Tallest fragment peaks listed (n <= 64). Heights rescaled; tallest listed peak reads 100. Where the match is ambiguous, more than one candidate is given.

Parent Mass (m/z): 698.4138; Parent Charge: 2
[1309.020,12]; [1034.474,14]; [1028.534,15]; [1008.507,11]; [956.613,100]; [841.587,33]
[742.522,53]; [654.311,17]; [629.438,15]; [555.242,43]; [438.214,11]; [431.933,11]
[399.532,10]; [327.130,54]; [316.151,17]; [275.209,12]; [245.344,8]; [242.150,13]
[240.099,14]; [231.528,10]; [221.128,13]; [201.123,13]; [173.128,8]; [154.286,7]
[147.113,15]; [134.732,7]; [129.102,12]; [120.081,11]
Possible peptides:
* (pyro)-QQSLDVIQLLKK (0.99)
Monoisotopic mass: 1394.8133 Da | Mass error: -0.2 ppm | Bonds covered: 8 of 11 | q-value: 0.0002 | Order not fixed by the main ion series: Q1-Q2, Q8-L10
Peak annotations:
mz,ion
147.113,y1+
275.209,y2+
629.438,y5+
742.522,y6+
841.587,y7+
956.613,y8+
240.099,b2+
327.130,b3+
555.242,b5+
654.311,b6+
129.102,y1-H2O+
173.128,int SL-CO
201.123,int SL
242.150,int IQ
316.151,int SLD

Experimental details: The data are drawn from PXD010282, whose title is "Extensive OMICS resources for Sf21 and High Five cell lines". Species listed for the study: Spodoptera frugiperda and Trichoplusia ni. Experimental condition: strain: High Five; material: cells; extract: tryptic peptides, high pH reversed-phase prefractionated; method: MaxQuant Andromeda peak list, HCD FTMS. Protease: trypsin. Multiply charged fragments may be listed at their singly charged m/z, since the data were charge-deconvoluted.